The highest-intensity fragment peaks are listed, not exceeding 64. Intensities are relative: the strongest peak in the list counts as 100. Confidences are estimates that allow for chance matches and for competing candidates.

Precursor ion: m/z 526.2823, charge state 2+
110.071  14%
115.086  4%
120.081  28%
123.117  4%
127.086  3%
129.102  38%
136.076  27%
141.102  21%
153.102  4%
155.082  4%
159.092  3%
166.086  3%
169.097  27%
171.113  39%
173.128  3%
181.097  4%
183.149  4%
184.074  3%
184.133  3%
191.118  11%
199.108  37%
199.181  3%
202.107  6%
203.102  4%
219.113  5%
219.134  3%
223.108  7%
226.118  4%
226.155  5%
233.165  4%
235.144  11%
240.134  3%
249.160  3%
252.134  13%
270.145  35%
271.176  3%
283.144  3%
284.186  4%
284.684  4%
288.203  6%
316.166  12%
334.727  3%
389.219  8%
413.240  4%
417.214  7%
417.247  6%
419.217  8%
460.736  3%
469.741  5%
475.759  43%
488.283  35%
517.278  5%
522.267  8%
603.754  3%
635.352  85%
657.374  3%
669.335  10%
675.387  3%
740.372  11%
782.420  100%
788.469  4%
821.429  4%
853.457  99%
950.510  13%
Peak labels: y2 288.203, y3 417.247, y4 488.283, y5 635.352, y6 782.420, y7 853.457, y8 950.510, y8²⁺ 475.759, b2 199.108, b3 270.145, b4 417.214, b8²⁺ 460.736, y2-NH3 271.176, b2-H2O 181.097, b3-H2O 252.134, a2 171.113, a4 389.219, prec-H2O²⁺ 517.278, internal-PA-CO 141.102, internal-PA 169.097, internal-AF-CO 191.118, internal-AF 219.113, internal-PAF 316.166, immonium F 120.081
Sequences that fit:
- TPAFFAERL, 99%
Explained intensity: 72%; Cleavages seen: 8 of 8; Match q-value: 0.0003; From protein: Annexin A11 (ANXA11, P50995); Residues: 432-440; Observed mass: 1050.550 Da; Order taken from the database: none

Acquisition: This one is from Homo sapiens. Conditions of this sample: clinical group: metastatic ovarian cancer; extract: HLA class I immunopeptidome. No digest: the peptides were measured without adding a protease. Acquisition: HCD on Orbitrap Eclipse.